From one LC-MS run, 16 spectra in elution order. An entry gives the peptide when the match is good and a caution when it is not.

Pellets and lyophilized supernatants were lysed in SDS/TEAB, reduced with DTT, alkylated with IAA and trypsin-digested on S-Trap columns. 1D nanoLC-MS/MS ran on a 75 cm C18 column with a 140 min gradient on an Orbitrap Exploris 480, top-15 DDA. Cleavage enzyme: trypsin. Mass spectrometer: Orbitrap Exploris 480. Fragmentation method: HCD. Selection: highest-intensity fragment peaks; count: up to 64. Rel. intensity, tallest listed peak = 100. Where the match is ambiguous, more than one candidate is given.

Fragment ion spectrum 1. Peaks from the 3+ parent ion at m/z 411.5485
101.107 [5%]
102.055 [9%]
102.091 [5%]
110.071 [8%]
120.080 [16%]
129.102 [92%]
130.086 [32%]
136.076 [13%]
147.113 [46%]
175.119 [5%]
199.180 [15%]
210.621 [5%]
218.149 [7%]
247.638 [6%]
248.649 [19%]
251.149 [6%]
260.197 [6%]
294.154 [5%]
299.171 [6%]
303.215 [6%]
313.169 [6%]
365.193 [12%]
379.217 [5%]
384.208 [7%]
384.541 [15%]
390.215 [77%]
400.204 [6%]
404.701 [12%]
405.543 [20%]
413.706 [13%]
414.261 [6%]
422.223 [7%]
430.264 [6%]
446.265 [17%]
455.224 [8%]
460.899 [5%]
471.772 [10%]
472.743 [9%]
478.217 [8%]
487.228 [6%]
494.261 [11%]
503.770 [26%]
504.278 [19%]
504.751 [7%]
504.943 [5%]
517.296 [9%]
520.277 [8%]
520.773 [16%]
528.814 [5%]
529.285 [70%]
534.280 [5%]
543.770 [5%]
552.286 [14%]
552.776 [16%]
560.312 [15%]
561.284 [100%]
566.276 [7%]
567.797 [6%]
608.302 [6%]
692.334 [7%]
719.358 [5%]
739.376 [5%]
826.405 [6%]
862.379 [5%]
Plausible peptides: no confident match

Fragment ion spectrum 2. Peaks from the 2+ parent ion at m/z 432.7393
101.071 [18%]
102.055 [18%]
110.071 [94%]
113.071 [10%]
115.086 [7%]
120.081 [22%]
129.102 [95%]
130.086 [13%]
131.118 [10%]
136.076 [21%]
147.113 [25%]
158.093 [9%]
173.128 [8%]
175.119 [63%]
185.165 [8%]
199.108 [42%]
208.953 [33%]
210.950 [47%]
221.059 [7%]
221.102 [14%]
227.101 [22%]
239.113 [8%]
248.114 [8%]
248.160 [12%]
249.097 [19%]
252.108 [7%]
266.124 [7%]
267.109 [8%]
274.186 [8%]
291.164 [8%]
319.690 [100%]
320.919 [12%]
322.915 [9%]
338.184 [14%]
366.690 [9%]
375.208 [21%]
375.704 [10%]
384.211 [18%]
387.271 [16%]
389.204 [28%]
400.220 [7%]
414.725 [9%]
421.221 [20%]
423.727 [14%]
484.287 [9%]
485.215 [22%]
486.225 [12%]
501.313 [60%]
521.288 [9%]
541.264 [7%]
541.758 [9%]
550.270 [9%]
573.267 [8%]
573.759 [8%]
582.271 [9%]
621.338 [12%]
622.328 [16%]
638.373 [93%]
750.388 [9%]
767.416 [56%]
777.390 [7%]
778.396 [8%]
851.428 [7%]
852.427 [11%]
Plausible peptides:
#1 PEHNLVR [99%]
Fragment assignments:
102.055,immonium E
110.071,immonium H
158.093,y1-NH3
175.119,y1
199.108,a2
227.101,b2
239.113,int EH-CO
249.097,int EH-H2O
252.108,int HN
267.109,int EH
274.186,y2
319.690,y5++
375.208,y6-H2O++
384.211,y6++
387.271,y3
423.727,precursor-H2O++
484.287,y4-NH3
501.313,y4
638.373,y5
750.388,y6-NH3
767.416,y6

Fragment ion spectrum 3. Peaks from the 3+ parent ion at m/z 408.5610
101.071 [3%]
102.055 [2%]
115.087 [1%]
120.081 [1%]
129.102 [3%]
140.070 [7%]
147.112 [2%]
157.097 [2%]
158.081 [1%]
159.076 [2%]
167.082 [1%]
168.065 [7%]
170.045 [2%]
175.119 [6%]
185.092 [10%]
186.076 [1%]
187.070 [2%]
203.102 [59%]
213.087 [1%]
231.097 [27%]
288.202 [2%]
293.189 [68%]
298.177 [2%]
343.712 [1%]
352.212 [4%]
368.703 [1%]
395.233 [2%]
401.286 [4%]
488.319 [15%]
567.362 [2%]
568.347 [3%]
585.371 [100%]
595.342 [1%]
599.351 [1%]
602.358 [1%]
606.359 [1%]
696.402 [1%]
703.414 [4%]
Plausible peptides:
#1 AAEKDITVTFK selected as M+1 [40%]
Fragment assignments:
102.055,immonium E
115.087,a2
120.081,immonium F
129.102,y1-H2O
147.112,y1
298.177,y5++
395.233,y3
595.342,y5

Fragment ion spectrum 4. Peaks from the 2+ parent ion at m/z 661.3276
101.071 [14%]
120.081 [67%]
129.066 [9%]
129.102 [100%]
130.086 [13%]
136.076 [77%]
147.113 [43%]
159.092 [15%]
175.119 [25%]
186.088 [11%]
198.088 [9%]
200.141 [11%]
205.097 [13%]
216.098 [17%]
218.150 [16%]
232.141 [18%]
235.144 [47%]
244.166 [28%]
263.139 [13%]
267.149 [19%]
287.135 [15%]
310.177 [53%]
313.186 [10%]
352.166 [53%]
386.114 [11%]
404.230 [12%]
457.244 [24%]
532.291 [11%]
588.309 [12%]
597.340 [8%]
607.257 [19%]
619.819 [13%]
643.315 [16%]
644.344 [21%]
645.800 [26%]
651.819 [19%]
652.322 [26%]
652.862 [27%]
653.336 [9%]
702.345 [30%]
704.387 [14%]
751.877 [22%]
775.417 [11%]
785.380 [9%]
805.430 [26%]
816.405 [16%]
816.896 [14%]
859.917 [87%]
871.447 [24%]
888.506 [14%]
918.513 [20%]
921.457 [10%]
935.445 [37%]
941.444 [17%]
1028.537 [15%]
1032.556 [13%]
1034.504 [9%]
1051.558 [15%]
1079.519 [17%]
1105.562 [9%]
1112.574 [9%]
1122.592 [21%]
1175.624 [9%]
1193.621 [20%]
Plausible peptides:
#1 QSAVGTNMPLM(ox)R selected as M+1 [65%]
Fragment assignments:
101.071,a1
175.119,y1
198.088,b2-H2O
216.098,b2
287.135,b3
532.291,y4
651.819,precursor-H2O++
652.322,precursor-H2O++ M+1
871.447,y8-CH4SO
935.445,y8
1034.504,y9

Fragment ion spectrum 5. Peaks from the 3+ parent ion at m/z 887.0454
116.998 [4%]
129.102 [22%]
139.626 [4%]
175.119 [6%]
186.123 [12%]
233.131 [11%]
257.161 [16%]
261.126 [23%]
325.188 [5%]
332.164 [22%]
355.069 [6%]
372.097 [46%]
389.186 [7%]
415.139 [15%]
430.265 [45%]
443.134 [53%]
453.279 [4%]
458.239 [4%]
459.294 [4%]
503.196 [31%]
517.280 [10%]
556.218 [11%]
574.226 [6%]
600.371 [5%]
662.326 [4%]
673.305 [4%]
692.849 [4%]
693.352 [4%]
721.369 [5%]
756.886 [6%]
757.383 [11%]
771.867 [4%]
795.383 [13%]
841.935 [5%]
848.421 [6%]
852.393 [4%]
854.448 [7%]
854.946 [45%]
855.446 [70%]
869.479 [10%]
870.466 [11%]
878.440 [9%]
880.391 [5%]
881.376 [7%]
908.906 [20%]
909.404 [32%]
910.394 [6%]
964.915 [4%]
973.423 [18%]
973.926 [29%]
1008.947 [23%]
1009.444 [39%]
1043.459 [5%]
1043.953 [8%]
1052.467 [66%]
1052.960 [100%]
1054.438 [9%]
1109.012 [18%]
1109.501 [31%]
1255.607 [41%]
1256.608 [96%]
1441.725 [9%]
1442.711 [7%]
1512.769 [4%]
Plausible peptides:
#1 C(cam)N(-nh3)NALSAEGGC(cam)GTHELC(cam)GSC(cam)PIRR [20%]
#2 C(cam)NN(-nh3)ALSAEGGC(cam)GTHELC(cam)GSC(cam)PIRR [20%]
The peaks do not settle the modification site.
Fragment assignments under the best match:
175.119,y1
355.069,b3-NH3
372.097,b3
415.139,a4
443.134,b4
556.218,b5
771.867,y13++
880.391,y15++
881.376,precursor-NH3+++
908.906,y16++
909.404,y16++ M+1
964.915,y17-NH3++
973.423,y17++
973.926,y17++ M+1
1008.947,y18++
1009.444,y18++ M+1
1043.459,y19-H2O++
1043.953,y19-NH3++
1052.467,y19++
1052.960,y19++ M+1

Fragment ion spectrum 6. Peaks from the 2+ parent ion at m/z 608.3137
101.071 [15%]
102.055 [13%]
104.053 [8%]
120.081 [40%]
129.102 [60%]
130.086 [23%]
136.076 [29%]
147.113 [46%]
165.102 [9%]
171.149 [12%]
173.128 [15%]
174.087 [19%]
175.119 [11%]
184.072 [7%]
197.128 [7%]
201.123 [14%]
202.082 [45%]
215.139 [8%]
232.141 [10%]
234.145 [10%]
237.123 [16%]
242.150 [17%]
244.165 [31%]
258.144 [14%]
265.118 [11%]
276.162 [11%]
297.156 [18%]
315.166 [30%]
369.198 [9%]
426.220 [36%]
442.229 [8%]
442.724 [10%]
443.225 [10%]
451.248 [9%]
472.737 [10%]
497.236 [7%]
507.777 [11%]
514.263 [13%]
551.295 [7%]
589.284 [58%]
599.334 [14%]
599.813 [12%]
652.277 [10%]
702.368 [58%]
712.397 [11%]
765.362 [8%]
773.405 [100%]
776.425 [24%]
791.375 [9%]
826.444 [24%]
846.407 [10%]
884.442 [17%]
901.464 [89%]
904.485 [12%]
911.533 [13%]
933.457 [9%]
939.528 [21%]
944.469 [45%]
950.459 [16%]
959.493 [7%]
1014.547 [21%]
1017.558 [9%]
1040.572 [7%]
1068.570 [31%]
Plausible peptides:
#1 NSLQALYGHGR [99%]
Fragment assignments:
101.071,immonium Q
136.076,immonium Y
173.128,int SL-CO
174.087,a2
175.119,y1
184.072,b2-H2O
201.123,int SL
202.082,b2
232.141,y2
242.150,int LQ
297.156,b3-H2O
315.166,b3
369.198,y3
426.220,y4
442.724,y8-NH3++
443.225,b4
497.236,b5-NH3
507.777,y9++
514.263,b5
551.295,y10++
589.284,y5
702.368,y6
773.405,y7
884.442,y8-NH3
901.464,y8
1014.547,y9

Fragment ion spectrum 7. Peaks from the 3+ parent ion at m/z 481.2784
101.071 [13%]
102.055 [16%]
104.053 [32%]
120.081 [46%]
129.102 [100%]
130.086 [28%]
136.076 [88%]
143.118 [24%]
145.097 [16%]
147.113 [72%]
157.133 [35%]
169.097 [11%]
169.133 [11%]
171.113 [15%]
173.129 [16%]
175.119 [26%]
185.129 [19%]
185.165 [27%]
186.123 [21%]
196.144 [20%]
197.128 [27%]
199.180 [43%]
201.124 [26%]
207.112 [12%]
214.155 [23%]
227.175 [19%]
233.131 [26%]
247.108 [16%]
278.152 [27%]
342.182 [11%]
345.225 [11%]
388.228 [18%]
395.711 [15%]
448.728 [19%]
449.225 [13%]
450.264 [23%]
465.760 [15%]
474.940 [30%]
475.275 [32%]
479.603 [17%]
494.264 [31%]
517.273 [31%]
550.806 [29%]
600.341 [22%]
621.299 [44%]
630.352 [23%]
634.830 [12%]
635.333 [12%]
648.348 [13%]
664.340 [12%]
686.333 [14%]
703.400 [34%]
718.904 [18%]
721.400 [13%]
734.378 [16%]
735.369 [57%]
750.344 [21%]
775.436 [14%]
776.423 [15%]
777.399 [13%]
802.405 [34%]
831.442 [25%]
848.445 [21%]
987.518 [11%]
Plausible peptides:
#1 QIVLGKGDLGDAVR selected as M+1 [99%]
Fragment assignments:
101.071,a1
175.119,y1
214.155,a2
345.225,y3
474.940,precursor-H2O+++
475.275,precursor-H2O+++ M+1
494.264,y10++
517.273,y5
550.806,y11++
600.341,y12++
630.352,y6
802.405,y8
987.518,y10

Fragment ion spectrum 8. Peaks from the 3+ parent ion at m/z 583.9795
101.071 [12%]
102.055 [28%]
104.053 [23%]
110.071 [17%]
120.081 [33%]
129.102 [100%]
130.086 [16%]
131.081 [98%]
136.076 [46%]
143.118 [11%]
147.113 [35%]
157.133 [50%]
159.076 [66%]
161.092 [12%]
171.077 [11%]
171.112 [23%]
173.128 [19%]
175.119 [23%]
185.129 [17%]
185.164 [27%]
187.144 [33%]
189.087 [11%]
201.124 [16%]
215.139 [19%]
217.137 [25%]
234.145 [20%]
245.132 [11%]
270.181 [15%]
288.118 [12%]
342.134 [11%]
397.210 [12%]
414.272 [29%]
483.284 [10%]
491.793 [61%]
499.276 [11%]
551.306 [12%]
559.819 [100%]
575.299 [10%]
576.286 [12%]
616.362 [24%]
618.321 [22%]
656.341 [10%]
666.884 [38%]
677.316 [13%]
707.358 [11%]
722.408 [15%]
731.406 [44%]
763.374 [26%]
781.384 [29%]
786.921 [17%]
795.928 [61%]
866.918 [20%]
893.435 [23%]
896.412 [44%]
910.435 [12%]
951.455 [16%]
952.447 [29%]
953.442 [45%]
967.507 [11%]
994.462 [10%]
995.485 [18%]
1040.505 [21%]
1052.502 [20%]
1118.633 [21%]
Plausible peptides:
#1 SAEETLPGRQLGLYSK selected as M+1 [99%]
Fragment assignments:
101.071,immonium Q
102.055,immonium E
129.102,y1-H2O
130.086,y1-NH3
131.081,a2
136.076,immonium Y
147.113,y1
159.076,b2
234.145,y2
288.118,b3
397.210,y3
551.306,y10-NH3++
559.819,y10++
616.362,y11++
666.884,y12++
722.408,y13-H2O++
731.406,y13++
786.921,y14-H2O++
795.928,y14++
1052.502,b10-NH3
1118.633,y10

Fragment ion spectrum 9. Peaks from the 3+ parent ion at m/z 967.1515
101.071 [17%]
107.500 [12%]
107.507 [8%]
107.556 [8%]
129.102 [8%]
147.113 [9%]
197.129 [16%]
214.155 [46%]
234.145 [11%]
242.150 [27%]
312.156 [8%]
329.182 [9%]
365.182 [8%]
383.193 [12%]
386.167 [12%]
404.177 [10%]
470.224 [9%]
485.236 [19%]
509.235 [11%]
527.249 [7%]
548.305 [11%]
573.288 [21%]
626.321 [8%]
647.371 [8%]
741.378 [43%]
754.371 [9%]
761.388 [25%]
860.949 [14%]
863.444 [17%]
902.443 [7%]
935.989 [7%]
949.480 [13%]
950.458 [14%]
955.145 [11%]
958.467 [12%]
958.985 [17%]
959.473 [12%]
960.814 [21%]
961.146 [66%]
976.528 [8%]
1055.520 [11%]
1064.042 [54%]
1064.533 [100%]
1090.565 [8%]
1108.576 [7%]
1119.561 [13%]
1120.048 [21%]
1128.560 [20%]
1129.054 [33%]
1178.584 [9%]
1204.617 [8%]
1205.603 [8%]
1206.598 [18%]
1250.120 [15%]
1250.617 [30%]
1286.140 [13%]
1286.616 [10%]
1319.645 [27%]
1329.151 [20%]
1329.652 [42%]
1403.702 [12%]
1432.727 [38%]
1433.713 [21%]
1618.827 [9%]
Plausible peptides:
#1 QLSASGVEPQVDNLNTHSFLPKEEMK selected as M+1 [80%]
Fragment assignments:
101.071,a1
129.102,y1-H2O
147.113,y1
214.155,a2
242.150,b2
312.156,b3-NH3
329.182,b3
383.193,b4-NH3
470.224,b5-NH3
527.249,b6-NH3
626.321,b7-NH3
754.371,b8-H2O
761.388,y6
960.814,precursor-H2O+++
961.146,precursor-NH3+++
1055.520,y18-NH3++
1064.042,y18++
1090.565,y9-H2O
1108.576,y9
1119.561,y19-H2O++
1120.048,y19-NH3++
1128.560,y19++
1129.054,y19++ M+1
1206.598,y21++
1250.120,y22++
1250.617,y22++ M+1
1329.151,y24++
1329.652,y11-NH3

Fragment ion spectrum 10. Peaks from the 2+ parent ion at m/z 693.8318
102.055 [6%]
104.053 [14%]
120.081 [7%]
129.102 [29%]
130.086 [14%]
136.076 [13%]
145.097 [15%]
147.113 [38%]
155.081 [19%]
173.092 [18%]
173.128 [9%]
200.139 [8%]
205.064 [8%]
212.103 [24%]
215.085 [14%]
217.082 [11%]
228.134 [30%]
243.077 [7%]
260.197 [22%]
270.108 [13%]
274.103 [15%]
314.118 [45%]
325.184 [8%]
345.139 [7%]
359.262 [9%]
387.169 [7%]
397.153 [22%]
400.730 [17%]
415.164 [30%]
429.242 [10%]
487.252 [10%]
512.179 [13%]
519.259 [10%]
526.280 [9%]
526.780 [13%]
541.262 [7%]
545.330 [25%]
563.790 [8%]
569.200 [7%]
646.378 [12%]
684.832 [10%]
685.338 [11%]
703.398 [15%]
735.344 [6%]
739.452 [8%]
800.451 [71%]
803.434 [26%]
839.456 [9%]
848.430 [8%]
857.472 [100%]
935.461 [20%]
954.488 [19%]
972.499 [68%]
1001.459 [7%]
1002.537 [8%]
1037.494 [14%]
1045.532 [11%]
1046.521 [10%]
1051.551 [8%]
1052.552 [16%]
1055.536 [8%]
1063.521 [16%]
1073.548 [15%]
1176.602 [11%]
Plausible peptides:
#1 C(pyrocam)VATDGPGTGEVLK [75%]
Fragment assignments:
102.055,immonium E
129.102,y1-H2O
130.086,y1-NH3
145.097,int AT-CO
147.113,y1
155.081,int GP
173.092,int AT
212.103,int GPG
215.085,a2
217.082,int TD
243.077,b2
260.197,y2
270.108,int DGP
274.103,int TDG
314.118,b3
345.139,int ATDG
359.262,y3
387.169,a4
397.153,b4-H2O
400.730,y8++
415.164,b4
429.242,y9++
512.179,b5-H2O
541.262,int PGTGEV
545.330,y5
563.790,y12-H2O++
569.200,b6-H2O
646.378,y6
684.832,precursor-H2O++
685.338,precursor-H2O++ M+1
703.398,y7
800.451,y8
839.456,y9-H2O
857.472,y9
954.488,y10-H2O
972.499,y10
1055.536,y11-H2O
1073.548,y11

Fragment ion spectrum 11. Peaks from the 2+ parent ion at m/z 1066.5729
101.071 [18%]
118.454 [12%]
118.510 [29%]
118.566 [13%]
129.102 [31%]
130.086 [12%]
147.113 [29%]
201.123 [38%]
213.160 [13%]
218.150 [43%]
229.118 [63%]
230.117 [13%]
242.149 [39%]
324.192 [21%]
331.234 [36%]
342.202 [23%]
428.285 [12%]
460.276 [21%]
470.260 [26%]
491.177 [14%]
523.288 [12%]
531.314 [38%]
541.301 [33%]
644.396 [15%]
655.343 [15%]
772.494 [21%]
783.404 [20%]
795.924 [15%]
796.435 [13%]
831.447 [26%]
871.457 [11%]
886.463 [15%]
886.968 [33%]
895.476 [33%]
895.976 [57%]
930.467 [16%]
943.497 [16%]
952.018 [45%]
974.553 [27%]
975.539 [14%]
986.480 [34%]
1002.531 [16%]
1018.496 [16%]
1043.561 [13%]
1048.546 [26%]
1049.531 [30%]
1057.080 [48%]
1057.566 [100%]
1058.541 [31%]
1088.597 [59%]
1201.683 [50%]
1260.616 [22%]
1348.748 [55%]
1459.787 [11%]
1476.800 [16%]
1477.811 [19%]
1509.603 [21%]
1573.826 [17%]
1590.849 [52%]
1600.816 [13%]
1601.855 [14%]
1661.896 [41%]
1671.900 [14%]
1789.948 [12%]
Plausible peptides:
#1 EVIQANQFLNSDKIAELAK selected as M+1 [99%]
Fragment assignments:
101.071,immonium Q
129.102,y1-H2O
130.086,y1-NH3
147.113,y1
201.123,a2
213.160,int VI
218.150,y2
229.118,b2
242.149,int IQ
324.192,b3-H2O
331.234,y3
342.202,b3
460.276,y4
470.260,b4
523.288,b5-H2O
531.314,y5
541.301,b5
644.396,y6
655.343,b6
772.494,y7
783.404,b7
795.924,y14++
831.447,y15++
886.463,y16-H2O++
886.968,y16-NH3++
895.476,y16++
895.976,y16++ M+1
930.467,b8
943.497,y17-NH3++
952.018,y17++
974.553,y9
1043.561,b9
1057.080,precursor-H2O++
1057.566,precursor-NH3++
1088.597,y10
1201.683,y11
1348.748,y12
1459.787,y13-NH3
1476.800,y13
1477.811,y13 M+1
1573.826,y14-NH3
1590.849,y14
1600.816,b14
1661.896,y15
1789.948,y16

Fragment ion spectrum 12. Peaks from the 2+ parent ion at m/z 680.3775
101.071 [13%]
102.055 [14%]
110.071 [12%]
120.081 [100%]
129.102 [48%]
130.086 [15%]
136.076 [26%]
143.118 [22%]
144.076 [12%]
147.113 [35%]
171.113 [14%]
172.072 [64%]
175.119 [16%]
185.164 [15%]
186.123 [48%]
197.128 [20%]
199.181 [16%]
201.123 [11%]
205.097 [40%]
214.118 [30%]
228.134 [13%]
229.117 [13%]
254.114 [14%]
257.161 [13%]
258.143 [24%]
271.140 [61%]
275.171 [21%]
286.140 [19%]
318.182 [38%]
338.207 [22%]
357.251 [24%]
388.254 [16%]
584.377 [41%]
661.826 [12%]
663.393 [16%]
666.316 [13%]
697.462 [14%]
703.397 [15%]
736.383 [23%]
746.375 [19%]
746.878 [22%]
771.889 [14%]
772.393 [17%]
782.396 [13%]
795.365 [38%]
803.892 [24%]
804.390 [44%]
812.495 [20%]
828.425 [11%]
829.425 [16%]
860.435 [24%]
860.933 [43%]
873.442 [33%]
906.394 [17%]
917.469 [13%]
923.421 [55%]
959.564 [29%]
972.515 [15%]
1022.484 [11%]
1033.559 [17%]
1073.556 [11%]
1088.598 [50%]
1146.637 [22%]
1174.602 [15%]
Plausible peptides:
#1 NGVEFDLPVIQK selected as M+1 [90%]
Fragment assignments:
101.071,immonium Q
102.055,immonium E
120.081,immonium F
129.102,y1-H2O
130.086,y1-NH3
144.076,a2
147.113,y1
172.072,b2
254.114,b3-NH3
257.161,y2-H2O
258.143,y2-NH3
271.140,b3
275.171,y2
286.140,int GVE
388.254,y3
584.377,y5
697.462,y6
812.495,y7
959.564,y8
1088.598,y9

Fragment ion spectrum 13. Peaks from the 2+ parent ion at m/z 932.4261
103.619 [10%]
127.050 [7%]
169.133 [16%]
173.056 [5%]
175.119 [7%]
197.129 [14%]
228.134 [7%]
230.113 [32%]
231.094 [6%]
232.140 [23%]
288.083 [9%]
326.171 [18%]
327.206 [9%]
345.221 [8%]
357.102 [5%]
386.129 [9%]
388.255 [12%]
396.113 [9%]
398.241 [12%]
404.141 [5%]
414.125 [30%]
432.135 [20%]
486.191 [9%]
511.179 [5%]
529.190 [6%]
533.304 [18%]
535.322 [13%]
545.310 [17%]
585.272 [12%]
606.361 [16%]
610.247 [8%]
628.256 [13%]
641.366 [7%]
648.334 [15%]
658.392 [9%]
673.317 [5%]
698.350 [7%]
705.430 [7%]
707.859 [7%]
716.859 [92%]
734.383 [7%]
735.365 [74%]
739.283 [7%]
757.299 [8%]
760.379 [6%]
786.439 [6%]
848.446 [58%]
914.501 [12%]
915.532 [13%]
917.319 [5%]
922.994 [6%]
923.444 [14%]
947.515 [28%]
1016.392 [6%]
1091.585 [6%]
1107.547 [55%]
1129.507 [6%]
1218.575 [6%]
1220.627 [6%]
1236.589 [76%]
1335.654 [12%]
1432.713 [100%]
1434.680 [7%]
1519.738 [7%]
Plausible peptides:
#1 N(deam)GDGSPVEC(cam)VISDSTIGR [99%]
Fragment assignments:
169.133,int PV-CO
173.056,b2
175.119,y1
197.129,int PV
232.140,y2
288.083,b3
326.171,int PVE
345.221,y3
404.141,a5
414.125,b5-H2O
432.135,b5
511.179,b6-H2O
529.190,b6
533.304,y5
585.272,int PVEC(cam)V
610.247,b7-H2O
628.256,b7
648.334,y6
698.350,int PVEC(cam)VI
707.859,y13-H2O++
716.859,y13++
735.365,y7
739.283,b8-H2O
757.299,b8
760.379,y14++
848.446,y8
947.515,y9
1016.392,b10
1107.547,y10
1218.575,y11-H2O
1236.589,y11
1335.654,y12
1432.713,y13
1519.738,y14

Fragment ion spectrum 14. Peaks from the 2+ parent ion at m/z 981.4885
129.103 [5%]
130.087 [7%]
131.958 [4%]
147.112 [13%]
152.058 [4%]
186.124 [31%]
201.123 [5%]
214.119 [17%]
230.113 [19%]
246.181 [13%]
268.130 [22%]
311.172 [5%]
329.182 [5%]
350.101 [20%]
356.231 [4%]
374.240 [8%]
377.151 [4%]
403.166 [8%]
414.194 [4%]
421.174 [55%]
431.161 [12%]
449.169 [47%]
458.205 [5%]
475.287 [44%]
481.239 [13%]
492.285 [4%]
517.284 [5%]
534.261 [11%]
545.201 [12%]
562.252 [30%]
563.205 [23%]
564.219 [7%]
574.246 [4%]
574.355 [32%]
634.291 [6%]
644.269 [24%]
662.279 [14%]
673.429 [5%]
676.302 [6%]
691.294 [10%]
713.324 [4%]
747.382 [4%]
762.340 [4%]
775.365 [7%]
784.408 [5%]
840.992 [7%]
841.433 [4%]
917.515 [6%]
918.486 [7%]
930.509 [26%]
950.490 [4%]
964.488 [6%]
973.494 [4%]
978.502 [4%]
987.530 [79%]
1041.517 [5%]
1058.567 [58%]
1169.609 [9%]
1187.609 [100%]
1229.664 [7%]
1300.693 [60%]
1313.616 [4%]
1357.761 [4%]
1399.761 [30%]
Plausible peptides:
#1 NVPC(triox)TVIEAGPC(cam)VVTQVK [90%]
Fragment assignments:
129.103,y1-H2O
130.087,y1-NH3
147.112,y1
186.124,a2
201.123,int TV
214.119,b2
230.113,int TQ
246.181,y2
311.172,b3
329.182,int VTQ
350.101,int PC(triox)T
356.231,y3-H2O
374.240,y3
449.169,int VPC(triox)T
475.287,y4
545.201,b5-H2O
562.252,int PC(triox)TVI
574.355,y5
634.291,a6
644.269,b6-H2O
662.279,b6
673.429,y6
691.294,int PC(triox)TVIE
775.365,b7
930.509,y8
987.530,y9
1058.567,y10
1169.609,y11-H2O
1187.609,y11
1300.693,y12
1399.761,y13

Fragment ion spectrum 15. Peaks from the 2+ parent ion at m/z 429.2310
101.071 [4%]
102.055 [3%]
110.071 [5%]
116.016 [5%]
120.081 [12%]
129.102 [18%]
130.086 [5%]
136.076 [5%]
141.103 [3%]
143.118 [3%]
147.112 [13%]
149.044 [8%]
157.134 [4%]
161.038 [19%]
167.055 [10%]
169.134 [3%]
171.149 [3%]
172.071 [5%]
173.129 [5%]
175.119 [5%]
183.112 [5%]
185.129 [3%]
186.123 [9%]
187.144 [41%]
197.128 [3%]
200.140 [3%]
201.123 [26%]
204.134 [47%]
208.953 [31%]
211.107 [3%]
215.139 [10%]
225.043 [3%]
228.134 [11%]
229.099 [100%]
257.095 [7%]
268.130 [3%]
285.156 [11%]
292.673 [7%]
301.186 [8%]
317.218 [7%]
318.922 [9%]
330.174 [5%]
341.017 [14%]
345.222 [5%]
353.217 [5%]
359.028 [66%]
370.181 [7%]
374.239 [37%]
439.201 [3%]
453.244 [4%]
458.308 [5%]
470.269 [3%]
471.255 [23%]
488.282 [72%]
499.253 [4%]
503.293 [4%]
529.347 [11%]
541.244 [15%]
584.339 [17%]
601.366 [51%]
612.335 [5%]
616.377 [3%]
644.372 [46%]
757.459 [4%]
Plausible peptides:
#1 C(pyrocam)ILNGLGK [75%]
Fragment assignments:
116.016,a1
129.102,y1-H2O
130.086,y1-NH3
147.112,y1
172.071,int NG
186.123,y2-H2O
200.140,int LN-CO
204.134,y2
228.134,int LN
229.099,a2
257.095,b2
285.156,int LNG
292.673,y6-NH3++
301.186,y6++
317.218,y3
370.181,b3
374.239,y4
471.255,y5-NH3
488.282,y5
541.244,b5
584.339,y6-NH3
601.366,y6

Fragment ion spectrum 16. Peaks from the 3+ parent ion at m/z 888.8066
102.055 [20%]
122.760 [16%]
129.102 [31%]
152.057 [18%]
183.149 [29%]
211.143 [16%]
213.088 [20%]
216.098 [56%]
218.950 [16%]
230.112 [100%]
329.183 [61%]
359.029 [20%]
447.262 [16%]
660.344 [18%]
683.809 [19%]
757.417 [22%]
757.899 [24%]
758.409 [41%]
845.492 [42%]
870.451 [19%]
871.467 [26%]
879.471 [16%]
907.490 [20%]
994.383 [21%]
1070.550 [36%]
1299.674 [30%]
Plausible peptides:
#1 SGALPISAGAVVQNVGTAYAVYEAVQK selected as M+1 [60%]
Fragment assignments:
102.055,immonium E
129.102,y1-H2O
216.098,b3
230.112,int GTA
329.183,b4
870.451,y16++
907.490,y8
1070.550,y9